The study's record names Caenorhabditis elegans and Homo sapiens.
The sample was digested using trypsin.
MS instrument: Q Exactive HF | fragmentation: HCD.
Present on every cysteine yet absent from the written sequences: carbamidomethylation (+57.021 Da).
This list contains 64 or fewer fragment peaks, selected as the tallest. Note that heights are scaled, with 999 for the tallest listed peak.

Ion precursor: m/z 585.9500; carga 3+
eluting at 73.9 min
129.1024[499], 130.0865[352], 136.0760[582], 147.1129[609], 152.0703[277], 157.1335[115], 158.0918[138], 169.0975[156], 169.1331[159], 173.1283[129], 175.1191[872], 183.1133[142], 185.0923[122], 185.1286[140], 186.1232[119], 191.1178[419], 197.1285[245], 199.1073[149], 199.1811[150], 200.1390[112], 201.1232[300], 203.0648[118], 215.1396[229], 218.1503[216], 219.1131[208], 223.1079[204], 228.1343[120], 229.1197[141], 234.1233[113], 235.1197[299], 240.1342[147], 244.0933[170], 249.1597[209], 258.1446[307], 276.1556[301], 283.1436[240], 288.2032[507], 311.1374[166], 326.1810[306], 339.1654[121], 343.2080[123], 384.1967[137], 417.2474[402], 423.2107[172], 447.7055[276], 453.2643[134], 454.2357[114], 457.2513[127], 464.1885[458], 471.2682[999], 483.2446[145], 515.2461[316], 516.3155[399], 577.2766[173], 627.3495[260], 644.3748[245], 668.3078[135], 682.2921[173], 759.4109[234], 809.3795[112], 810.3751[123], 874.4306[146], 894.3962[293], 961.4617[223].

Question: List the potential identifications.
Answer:
  FAPHNDISDDQVEIR [99%]

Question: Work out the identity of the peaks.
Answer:
| m/z | ion |
|---|---|
| 158.0918 | y1-NH3 |
| 175.1191 | y1 |
| 191.1178 | a2 |
| 219.1131 | b2 |
| 288.2032 | y2 |
| 417.2474 | y3 |
| 464.1885 | int(PHND) |
| 516.3155 | y4 |
| 577.2766 | int(PHNDI) |
| 627.3495 | y5-NH3 |
| 644.3748 | y5 |
| 682.2921 | b6 |
| 759.4109 | y6 |
| 874.4306 | y7 |
| 961.4617 | y8 |

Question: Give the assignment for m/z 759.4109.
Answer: The peak at m/z 759.4109 comes from y6, that is, the last 6 residues (DQVEIR), charge 1+.